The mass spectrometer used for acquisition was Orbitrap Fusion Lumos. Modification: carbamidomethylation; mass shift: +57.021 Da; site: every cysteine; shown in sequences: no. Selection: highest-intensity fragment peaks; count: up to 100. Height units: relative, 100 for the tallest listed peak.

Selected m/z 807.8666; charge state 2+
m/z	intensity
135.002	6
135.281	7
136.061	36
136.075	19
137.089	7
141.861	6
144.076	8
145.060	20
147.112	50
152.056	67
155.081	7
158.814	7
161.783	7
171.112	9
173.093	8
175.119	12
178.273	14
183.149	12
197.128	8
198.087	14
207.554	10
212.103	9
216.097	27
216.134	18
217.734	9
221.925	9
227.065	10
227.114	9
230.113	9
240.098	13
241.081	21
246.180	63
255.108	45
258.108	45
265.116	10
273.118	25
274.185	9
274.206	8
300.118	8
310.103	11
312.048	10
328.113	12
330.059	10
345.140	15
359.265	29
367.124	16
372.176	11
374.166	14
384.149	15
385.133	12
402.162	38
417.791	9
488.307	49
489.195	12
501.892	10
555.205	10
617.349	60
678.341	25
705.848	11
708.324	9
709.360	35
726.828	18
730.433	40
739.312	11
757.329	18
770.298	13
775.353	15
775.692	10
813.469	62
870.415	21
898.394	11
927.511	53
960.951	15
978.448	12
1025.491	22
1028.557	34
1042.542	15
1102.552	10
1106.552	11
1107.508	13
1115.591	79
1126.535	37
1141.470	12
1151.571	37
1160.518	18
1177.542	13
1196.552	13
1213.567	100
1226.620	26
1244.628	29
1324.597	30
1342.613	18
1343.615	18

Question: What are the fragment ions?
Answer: 147.112 = y_1 +K, 246.180 = y_2 +V, 359.265 = y_3 +I, 488.307 = y_4 +E, 617.349 = y_5 +E, 730.433 = y_6 +L, 1025.491 = y_8 +NT(ph), 1126.535 = y_9 +T, 1213.567 = y_10 +S, 1342.613 = y_11 +E, 145.060 = b_2 +GS, 273.118 = b_3 +Q, 402.162 = b_4 +E, 489.195 = b_5 +S, 813.469 = y_7-98, 927.511 = y_8-98, 1028.557 = y_9-98, 1115.591 = y_10-98, 1196.552 = y_10-17, 1244.628 = y_11-98, 1324.597 = y_11-18, 726.828 = y_12-18^2, 255.108 = b_3-18, 384.149 = b_4-18, 385.133 = b_4-17, 374.166 = a_4, 198.087 = int SQ-18, 216.097 = int SQ, 230.113 = int QE-28, 240.098 = int QE-18, 258.108 = int QE, 345.140 = int SQE, 372.176 = int LEE, 1343.615 = y_11 isotope

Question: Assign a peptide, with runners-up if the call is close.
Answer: GSQESTNT(ph)LEEIVK (99%)